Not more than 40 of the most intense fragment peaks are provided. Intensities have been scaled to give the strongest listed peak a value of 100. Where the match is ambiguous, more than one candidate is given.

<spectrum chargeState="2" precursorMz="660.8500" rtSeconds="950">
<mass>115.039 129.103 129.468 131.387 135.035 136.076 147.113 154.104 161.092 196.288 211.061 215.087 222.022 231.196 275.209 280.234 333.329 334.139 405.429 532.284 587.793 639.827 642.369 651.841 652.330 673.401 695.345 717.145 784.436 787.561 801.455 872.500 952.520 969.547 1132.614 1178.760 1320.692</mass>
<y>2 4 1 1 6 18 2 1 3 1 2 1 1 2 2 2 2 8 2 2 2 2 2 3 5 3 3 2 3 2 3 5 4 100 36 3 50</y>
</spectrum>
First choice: STYPAQNGQVKK
Estimated confidence: confident
Modifications: none; Calculated mass: 1319.6834 Da; Mass error: +1.6 ppm; Bond coverage: 7 of 11; Source protein: Receptor-type tyrosine-protein phosphatase C (PTPRC, P08575); Protein positions: 1227-1238; Species: Homo sapiens; Neutral mass: 1319.685 Da
Explained peaks: y1-H2O at 129.103; Y immonium at 136.076; y1 at 147.113; a2 at 161.092; y2 at 275.209; b3-H2O at 334.139; b11++ at 587.793; p-H2O++ at 651.841; p-NH3++ at 652.330; y6 at 673.401; y7-NH3 at 784.436; y7 at 801.455; y8 at 872.500; y9-NH3 at 952.520; y9 at 969.547; y10 at 1132.614; p at 1320.692

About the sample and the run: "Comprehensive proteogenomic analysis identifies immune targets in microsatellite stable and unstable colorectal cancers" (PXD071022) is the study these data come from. The biological source of the sample is Homo sapiens. Sample details: material: primary tumor tissue (colon); clinical group: colorectal adenocarcinoma; extract: HLA class I peptides (W6/32 immunoprecipitation). The peptides went into the measurement without being digested by a protease. Recorded on Orbitrap Ascend.